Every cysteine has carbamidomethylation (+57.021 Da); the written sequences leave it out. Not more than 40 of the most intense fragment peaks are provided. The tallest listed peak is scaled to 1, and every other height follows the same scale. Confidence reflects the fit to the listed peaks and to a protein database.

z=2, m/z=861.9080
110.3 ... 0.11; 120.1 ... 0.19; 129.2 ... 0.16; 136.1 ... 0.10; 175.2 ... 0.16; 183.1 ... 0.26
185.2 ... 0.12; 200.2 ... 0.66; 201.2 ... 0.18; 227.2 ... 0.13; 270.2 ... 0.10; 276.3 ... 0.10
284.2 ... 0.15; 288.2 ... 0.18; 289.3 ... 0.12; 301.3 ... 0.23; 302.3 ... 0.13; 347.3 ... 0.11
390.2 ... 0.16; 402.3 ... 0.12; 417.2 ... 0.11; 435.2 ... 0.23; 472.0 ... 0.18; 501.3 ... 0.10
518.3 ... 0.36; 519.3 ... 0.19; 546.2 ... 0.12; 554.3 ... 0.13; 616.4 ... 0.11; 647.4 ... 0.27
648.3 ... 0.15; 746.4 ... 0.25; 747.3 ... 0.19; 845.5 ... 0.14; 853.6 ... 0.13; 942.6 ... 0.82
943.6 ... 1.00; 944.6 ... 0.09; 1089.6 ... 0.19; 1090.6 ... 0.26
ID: AQFGDDFPVVEGATGGR (prob. 99%)
Modifications: none; Molecular formula: C75H111N21O26; Theoretical neutral mass: 1721.8009 Da; Backbone bonds with an ion: 11 of 16; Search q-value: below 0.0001; Precursor neutral mass: 1721.801 Da; Residues whose order the peaks leave open: A1-Q2, G4-D5, G12-A13, T14-G16
Annotation:
110.3 ... 0.11 <?>; 120.1 ... 0.19 <immonium F>; 129.2 ... 0.16 <?>; 136.1 ... 0.10 <?>; 175.2 ... 0.16 <y1>; 183.1 ... 0.26 <b2-NH3>
185.2 ... 0.12 <?>; 200.2 ... 0.66 <b2>; 201.2 ... 0.18 <?>; 227.2 ... 0.13 <?>; 270.2 ... 0.10 <?>; 276.3 ... 0.10 <?>
284.2 ... 0.15 <?>; 288.2 ... 0.18 <?>; 289.3 ... 0.12 <?>; 301.3 ... 0.23 <?>; 302.3 ... 0.13 <?>; 347.3 ... 0.11 <b3>
390.2 ... 0.16 <y4>; 402.3 ... 0.12 <?>; 417.2 ... 0.11 <?>; 435.2 ... 0.23 <?>; 472.0 ... 0.18 <y10²⁺>; 501.3 ... 0.10 <b5-H2O or y6-NH3>
518.3 ... 0.36 <y6>; 519.3 ... 0.19 <b5>; 546.2 ... 0.12 <?>; 554.3 ... 0.13 <?>; 616.4 ... 0.11 <b6-H2O>; 647.4 ... 0.27 <y7>
648.3 ... 0.15 <y7 13C>; 746.4 ... 0.25 <y8>; 747.3 ... 0.19 <?>; 845.5 ... 0.14 <y9>; 853.6 ... 0.13 <?>; 942.6 ... 0.82 <y10>
943.6 ... 1.00 <?>; 944.6 ... 0.09 <?>; 1089.6 ... 0.19 <y11>; 1090.6 ... 0.26 <?>

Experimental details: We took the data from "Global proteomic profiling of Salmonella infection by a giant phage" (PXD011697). Organism: Salmonella phage SPN3US. Peptides were produced with trypsin as the protease. Source instrument: Orbitrap Fusion Lumos. Fragment masses are of low resolution, good to about 0.5 m/z.